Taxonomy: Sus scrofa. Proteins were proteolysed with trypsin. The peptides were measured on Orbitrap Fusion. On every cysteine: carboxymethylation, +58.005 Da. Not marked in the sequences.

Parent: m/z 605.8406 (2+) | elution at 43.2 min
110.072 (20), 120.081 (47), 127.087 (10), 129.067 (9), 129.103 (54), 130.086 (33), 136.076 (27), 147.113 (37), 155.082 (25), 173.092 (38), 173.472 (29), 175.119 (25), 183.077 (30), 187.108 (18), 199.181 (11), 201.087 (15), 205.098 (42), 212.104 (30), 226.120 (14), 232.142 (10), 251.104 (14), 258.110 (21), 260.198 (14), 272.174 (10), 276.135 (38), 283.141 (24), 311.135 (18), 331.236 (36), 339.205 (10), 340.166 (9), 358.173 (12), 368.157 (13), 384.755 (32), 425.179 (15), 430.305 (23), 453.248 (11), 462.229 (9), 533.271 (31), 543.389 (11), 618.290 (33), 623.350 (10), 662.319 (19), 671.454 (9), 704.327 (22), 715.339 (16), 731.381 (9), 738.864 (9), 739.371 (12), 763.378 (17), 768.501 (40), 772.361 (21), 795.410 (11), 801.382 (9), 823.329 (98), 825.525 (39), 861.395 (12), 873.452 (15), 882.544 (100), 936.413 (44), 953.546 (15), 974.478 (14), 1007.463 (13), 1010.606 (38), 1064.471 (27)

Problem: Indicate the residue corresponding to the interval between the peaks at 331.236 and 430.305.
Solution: The spacing of 99.069 matches valine (V), whose residue mass is 99.068.

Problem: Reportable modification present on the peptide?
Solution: None.

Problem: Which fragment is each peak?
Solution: {"147.11": "y1", "260.20": "y2", "331.24": "y3", "430.31": "y4", "543.39": "y5", "671.45": "y6", "768.50": "y7", "384.76": "y7²⁺", "825.53": "y8", "882.54": "y9", "1010.61": "y11", "201.09": "b2", "258.11": "b3", "129.10": "y1-H2O", "130.09": "y1-NH3", "183.08": "b2-H2O", "311.14": "b4-H2O", "368.16": "b5-H2O", "425.18": "b6-H2O", "763.38": "b9-H2O", "173.09": "a2", "212.10": "internal-GGP", "283.14": "internal-GPQ", "339.21": "internal-PQL", "340.17": "internal-GGPQ"}

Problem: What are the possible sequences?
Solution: EAGAGGPQLVALK (very high, 99%)

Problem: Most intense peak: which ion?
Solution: Assignment for m/z 882.544: y9, i.e. the last 9 residues (GGPQLVALK), charge 1+.

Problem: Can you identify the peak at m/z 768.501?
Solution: The ion y7 gives the peak at m/z 768.501; it corresponds to the last 7 residues (PQLVALK), charge 1+.